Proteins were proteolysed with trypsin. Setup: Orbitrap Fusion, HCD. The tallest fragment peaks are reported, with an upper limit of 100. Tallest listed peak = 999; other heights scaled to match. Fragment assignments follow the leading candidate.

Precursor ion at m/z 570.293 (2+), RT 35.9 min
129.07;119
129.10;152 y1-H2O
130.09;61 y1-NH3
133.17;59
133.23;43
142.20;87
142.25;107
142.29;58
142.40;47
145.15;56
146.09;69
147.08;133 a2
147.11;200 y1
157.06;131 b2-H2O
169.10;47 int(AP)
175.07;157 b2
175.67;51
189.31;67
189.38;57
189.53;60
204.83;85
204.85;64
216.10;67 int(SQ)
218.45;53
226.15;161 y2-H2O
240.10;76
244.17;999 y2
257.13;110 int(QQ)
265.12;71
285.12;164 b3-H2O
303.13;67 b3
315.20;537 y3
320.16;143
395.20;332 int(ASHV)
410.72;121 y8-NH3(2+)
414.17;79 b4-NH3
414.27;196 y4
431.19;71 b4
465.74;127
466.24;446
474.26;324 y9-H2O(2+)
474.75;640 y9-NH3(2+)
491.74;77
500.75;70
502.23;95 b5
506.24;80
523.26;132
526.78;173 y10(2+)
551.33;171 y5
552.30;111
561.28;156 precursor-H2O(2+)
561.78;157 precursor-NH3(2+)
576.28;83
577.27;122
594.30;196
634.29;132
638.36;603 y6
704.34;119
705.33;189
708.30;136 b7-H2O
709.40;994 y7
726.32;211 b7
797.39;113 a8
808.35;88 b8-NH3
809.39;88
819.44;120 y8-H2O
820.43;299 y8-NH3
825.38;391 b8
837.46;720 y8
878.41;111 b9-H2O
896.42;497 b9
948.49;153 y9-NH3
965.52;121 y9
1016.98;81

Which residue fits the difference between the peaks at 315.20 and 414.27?
gap=99.07; residue=valine (V); residue mass=99.07

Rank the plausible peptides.
SSQQASHVAPK, probability 99%

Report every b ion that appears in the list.
b2, b3, b4, b5, b7, b8 and b9.

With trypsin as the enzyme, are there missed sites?
None.